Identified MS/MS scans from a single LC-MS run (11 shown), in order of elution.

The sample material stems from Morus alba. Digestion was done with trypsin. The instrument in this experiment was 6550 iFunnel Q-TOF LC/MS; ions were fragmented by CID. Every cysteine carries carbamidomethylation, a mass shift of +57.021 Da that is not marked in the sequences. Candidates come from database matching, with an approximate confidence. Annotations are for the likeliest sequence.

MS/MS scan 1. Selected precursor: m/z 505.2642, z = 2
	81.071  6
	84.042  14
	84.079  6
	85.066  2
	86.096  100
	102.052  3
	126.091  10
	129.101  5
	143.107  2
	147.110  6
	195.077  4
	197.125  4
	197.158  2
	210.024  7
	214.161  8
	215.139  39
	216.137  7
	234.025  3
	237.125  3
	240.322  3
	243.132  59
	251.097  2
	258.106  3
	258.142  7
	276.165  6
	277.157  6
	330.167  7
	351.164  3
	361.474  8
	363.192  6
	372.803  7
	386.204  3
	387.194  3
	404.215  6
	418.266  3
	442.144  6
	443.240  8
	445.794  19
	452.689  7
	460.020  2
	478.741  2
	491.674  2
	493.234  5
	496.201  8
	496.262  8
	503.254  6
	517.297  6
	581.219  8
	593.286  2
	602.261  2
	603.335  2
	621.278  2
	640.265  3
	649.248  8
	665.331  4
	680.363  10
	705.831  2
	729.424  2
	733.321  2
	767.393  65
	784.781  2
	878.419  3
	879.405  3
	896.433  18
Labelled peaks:
147.110 y1
404.215 y3
517.297 y4
680.363 y5
767.393 y6
896.433 y7
243.132 b2
330.167 b3
493.234 b4
129.101 y1-H2O
258.142 y2-H2O
386.204 y3-H2O
387.194 y3-NH3
878.419 y7-H2O
879.405 y7-NH3
215.139 a2
496.262 prec-H2O++
258.106 internal QE
86.096 imm L/I
Candidates: {"IESYLQEK": 0.99}
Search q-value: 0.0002
Source protein: Inosine-5'-monophosphate dehydrogenase (L484_019247, W9RD41)
Protein positions: 183-190
Neutral mass: 1008.514 Da

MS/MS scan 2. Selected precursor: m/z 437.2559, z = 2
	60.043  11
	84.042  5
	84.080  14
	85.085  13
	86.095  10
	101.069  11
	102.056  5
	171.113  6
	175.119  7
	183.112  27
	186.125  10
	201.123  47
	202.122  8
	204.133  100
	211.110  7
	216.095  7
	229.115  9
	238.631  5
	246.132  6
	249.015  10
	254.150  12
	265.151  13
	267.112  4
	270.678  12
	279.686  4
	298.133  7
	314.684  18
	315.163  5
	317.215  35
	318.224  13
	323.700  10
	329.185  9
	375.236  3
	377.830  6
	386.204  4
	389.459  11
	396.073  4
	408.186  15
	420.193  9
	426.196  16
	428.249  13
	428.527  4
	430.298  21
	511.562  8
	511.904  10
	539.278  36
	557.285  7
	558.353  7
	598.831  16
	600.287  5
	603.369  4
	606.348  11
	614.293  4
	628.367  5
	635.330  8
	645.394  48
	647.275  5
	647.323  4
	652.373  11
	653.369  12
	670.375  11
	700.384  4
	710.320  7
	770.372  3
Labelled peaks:
204.133 y2
317.215 y3
430.298 y4
558.353 y5
279.686 y5++
645.394 y6
229.115 b2
557.285 b5
670.375 b6
628.367 y6-NH3
314.684 y6-NH3++
211.110 b2-H2O
298.133 b3-H2O
426.196 b4-H2O
539.278 b5-H2O
652.373 b6-H2O
102.056 a1
201.123 a2
428.249 prec-H2O++
216.095 internal SQ
315.163 internal VSQ
60.043 imm S
84.042 imm E-H2O
84.080 imm K-NH3
86.095 imm L/I
101.069 imm Q
Candidates: {"EVSQLIGK": 0.98}
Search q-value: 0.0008
Source protein: Cysteine synthase (L484_012393, W9QLN4)
Protein positions: 59-66
Neutral mass: 872.497 Da

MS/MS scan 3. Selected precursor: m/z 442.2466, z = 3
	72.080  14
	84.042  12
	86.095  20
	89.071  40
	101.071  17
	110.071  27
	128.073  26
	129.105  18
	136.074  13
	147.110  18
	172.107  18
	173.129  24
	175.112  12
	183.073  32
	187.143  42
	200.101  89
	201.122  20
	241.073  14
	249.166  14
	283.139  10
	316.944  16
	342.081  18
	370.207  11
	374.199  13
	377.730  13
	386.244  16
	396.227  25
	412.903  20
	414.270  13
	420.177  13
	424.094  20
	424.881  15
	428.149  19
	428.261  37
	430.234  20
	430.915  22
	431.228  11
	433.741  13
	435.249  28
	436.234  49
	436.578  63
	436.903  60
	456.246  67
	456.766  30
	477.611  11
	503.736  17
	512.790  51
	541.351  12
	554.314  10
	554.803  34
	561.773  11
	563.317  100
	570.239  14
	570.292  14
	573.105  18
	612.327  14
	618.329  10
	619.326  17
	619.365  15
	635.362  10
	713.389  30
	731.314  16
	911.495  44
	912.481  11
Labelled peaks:
147.110 y1
911.495 y8
456.246 y8++
512.790 y9++
563.317 y10++
200.101 b2
713.389 b7
554.314 y10-H2O++
554.803 y10-NH3++
618.329 y11-H2O++
183.073 b2-NH3
283.139 b3-H2O
396.227 b4-H2O
172.107 a2
436.234 prec-H2O+++
436.578 prec-NH3+++
173.129 internal SL-CO
201.122 internal SL
86.095 imm L/I
101.071 imm Q
110.071 imm H
Candidates: {"AQTLGELHSLQK": 0.90}
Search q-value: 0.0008
Source protein: phosphoenolpyruvate carboxykinase (ATP) (L484_025529, W9RZL3)
Protein positions: 45-56
Neutral mass: 1323.718 Da

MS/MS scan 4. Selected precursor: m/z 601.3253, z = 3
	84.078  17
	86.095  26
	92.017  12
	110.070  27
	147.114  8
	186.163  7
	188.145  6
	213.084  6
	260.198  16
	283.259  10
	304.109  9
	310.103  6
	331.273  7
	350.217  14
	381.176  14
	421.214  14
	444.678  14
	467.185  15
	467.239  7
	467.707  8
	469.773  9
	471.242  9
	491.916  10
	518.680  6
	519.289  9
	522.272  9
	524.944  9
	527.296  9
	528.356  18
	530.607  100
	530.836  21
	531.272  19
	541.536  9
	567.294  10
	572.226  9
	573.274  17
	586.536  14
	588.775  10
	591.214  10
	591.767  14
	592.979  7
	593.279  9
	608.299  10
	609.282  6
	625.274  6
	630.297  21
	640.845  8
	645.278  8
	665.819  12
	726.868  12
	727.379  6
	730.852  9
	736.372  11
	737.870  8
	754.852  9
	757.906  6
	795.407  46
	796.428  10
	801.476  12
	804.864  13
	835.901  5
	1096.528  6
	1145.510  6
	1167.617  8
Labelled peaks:
147.114 y1
260.198 y2
801.476 y8
469.773 y9++
527.296 y10++
1167.617 y11
640.845 y12++
726.868 y14++
795.407 y15++
530.607 y15+++
350.217 b3
522.272 b5
573.274 b11++
736.372 b14++
86.095 imm L/I
110.070 imm H
Candidates: {"LVHGDLNDHGSLVNAIK": 0.99}
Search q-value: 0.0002
Source protein: NmrA-like domain-containing protein (L484_018564, W9QRT5)
Protein positions: 161-177
Neutral mass: 1800.954 Da

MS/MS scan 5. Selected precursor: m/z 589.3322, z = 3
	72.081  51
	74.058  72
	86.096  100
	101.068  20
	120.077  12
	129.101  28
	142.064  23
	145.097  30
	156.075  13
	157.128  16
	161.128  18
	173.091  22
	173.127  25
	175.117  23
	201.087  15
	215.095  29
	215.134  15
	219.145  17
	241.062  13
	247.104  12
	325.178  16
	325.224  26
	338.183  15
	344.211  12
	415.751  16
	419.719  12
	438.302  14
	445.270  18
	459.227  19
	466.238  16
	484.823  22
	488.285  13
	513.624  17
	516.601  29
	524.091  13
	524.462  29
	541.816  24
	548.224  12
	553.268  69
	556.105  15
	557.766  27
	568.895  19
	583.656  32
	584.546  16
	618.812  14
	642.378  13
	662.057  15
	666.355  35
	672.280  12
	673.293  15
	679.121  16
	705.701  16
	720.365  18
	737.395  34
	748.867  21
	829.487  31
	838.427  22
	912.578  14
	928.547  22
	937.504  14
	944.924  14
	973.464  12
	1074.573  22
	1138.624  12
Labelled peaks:
175.117 y1
338.183 y2
466.238 y3
553.268 y4
666.355 y5
737.395 y6
838.427 y7
419.719 y7++
937.504 y8
325.224 b3
488.285 b4
829.487 b7
928.547 b8
720.365 y6-NH3
541.816 b10-H2O++
642.378 b12-NH3++
583.656 prec-NH3+++
72.081 imm V
86.096 imm L/I
Candidates: {"KPVYLLDVTALSQYR": 0.99}
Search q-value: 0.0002
Source protein: Uncharacterized protein (L484_004794, W9RYL9)
Protein positions: 317-331
Neutral mass: 1764.975 Da

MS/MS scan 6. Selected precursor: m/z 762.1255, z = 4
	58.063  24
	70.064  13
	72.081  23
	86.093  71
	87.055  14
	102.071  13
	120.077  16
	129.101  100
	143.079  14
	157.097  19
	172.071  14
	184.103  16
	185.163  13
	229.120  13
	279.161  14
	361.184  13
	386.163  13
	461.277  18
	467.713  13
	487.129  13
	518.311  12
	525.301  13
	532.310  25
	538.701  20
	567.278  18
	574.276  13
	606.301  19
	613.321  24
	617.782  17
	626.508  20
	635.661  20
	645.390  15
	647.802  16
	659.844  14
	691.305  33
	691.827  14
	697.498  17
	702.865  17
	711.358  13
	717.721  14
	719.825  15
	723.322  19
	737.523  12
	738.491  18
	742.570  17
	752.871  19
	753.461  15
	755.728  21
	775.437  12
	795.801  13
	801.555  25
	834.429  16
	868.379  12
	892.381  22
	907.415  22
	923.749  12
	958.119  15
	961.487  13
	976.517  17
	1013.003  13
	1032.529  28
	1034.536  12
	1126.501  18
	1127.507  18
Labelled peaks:
461.277 y4
532.310 y5
645.390 y6
1032.529 y10
157.097 b2
1126.501 b11
719.825 b14++
1127.507 b22-H2O++
129.101 a2
525.301 internal PSQVL
70.064 imm P
72.081 imm V
87.055 imm N
Candidates: {"GVAADLSHCNTPSQVLDFTGNSELANSLK": 0.90}
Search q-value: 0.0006
Source protein: Malate dehydrogenase (L484_015952, W9QNR6)
Protein positions: 116-144
Neutral mass: 3044.473 Da

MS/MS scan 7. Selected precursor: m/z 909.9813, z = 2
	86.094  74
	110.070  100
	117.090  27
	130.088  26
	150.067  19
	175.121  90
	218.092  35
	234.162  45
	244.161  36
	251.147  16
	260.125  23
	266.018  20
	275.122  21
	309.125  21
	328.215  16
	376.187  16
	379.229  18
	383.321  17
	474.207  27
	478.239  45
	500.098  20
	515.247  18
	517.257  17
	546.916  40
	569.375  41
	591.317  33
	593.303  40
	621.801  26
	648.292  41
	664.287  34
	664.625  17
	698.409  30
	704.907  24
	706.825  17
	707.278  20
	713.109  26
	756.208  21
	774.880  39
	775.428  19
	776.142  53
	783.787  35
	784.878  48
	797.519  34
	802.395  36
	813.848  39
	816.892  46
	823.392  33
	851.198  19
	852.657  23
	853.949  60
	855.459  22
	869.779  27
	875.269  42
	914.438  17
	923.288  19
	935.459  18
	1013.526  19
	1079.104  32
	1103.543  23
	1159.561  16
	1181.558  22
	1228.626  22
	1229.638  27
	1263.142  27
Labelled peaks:
175.121 y1
569.375 y5
698.409 y6
1228.626 y10
478.239 b5
591.317 b6
935.459 b9
1103.543 b10-H2O
86.094 imm L/I
110.070 imm H
1229.638 y10 13C
Candidates: {"[+42.0106]-AGIGHITQDWEPVVVR": 0.90}
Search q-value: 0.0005
Source protein: Multiprotein-bridging factor 1a (L484_010357, W9RNQ5)
Protein positions: 2-17
Neutral mass: 1817.948 Da

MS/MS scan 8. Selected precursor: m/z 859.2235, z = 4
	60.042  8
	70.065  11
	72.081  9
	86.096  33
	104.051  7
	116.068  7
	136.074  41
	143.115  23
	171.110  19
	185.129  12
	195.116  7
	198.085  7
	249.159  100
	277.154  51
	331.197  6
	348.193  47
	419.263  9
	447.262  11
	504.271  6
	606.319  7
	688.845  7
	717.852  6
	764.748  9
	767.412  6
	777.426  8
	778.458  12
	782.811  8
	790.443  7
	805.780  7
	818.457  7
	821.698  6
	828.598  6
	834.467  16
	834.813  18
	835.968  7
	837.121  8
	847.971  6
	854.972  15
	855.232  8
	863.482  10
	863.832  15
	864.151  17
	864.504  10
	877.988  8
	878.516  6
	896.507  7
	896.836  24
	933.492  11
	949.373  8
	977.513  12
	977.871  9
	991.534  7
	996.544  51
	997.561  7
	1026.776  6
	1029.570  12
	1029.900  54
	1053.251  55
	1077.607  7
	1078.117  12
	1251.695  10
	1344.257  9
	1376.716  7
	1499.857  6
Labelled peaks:
778.458 y14++
877.988 y16++
1077.607 y20++
834.467 y23+++
863.482 y24+++
1344.257 y25++
896.507 y25+++
996.544 y28+++
1029.570 y29+++
1053.251 y30+++
818.457 y31++++
277.154 b2
348.193 b3
447.262 b4
249.159 a2
419.263 a4
854.972 prec-NH3++++
185.129 internal IA
70.065 imm P
72.081 imm V
86.096 imm L/I
136.074 imm Y
1078.117 y20++ 13C
Candidates: {"YIAVGNEVSPIHQASLAQSLRPALVNVFNAVR": 0.90}
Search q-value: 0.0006
Neutral mass: 3432.865 Da

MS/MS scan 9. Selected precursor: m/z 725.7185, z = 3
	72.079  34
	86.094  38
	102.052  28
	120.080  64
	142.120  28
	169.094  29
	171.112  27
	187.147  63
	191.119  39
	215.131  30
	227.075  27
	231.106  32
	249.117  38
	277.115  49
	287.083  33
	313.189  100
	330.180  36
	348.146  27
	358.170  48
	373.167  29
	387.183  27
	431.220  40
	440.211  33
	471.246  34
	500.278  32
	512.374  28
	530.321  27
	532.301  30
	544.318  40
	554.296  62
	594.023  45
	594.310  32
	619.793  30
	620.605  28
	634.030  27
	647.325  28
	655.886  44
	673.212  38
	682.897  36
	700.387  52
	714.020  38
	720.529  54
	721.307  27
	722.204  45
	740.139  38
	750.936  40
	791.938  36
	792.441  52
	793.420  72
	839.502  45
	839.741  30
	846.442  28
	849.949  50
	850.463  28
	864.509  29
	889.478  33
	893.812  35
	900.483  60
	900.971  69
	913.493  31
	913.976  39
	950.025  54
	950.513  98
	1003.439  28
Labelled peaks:
700.387 y13++
793.420 y15++
849.949 y16++
900.483 y17++
950.025 y18++
277.115 b2
358.170 b3-H2O
72.079 imm V
86.094 imm L/I
120.080 imm F
Candidates: {"EFVTIADFIHEGVGITLDAK": 0.90}
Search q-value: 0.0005
Source protein: Serine hydroxymethyltransferase (L484_004124, W9SNS7)
Protein positions: 453-472
Neutral mass: 2174.134 Da

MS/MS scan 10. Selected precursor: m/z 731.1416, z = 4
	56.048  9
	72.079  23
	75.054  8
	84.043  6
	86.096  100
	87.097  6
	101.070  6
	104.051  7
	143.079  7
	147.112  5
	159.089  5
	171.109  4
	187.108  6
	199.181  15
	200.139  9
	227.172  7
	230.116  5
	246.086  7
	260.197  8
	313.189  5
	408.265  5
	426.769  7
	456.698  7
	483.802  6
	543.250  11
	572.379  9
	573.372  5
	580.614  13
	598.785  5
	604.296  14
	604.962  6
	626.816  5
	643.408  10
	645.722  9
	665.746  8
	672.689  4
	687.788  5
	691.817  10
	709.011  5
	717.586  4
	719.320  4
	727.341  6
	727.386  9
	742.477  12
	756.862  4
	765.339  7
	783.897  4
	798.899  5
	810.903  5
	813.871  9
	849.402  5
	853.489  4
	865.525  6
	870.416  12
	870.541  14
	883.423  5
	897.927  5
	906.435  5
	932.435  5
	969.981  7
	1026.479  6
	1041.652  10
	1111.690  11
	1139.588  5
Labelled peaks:
147.112 y1
260.197 y2
572.379 y5
643.408 y6
742.477 y7
870.541 y8
1111.690 y11
227.172 b2
626.816 b12++
756.862 b14++
813.871 b15++
870.416 b16++
969.981 b19++
483.802 y9-NH3++
765.339 b7-H2O
932.435 b18-H2O++
199.181 a2
313.189 internal AQL
72.079 imm V
84.043 imm E-H2O
86.096 imm L/I
101.070 imm Q
104.051 imm M
87.097 imm L/I 13C
Candidates: {"ILACMHGLEIGGEMNLAAGIQVAQLALK": 0.90}
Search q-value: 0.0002
Source protein: 26S proteasome non-ATPase regulatory subunit 4 homolog (L484_026664, W9T0R3)
Protein positions: 72-99
Neutral mass: 2920.537 Da

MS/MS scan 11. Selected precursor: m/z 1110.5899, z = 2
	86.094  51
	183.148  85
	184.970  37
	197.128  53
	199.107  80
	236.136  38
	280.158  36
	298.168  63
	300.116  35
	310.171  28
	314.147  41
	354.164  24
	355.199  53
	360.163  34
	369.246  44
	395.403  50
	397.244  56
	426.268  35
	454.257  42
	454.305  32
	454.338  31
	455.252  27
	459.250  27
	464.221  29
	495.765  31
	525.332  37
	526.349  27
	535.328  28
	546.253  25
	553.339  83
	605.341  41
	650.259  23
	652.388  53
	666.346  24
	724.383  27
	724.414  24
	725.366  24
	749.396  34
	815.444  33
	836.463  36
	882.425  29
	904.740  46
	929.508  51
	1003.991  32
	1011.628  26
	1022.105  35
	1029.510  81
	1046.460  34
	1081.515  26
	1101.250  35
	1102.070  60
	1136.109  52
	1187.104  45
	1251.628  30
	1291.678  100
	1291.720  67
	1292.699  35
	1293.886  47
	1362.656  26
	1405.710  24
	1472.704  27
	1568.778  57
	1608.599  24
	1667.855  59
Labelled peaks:
464.221 y4
724.383 y6
1081.515 y9
1291.678 y11
1405.710 y12
1568.778 y13
1667.855 y14
197.128 b2
397.244 b4
553.339 b6
929.508 b9
535.328 b6-H2O
1102.070 prec-NH3++
355.199 internal PTVG
86.094 imm L/I
Candidates: {"VPTVGVVYNPIIDELFSAMR": 0.90}
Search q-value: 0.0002
Source protein: Inositol-1-monophosphatase (L484_004271, W9RJH3)
Protein positions: 206-225
Neutral mass: 2219.165 Da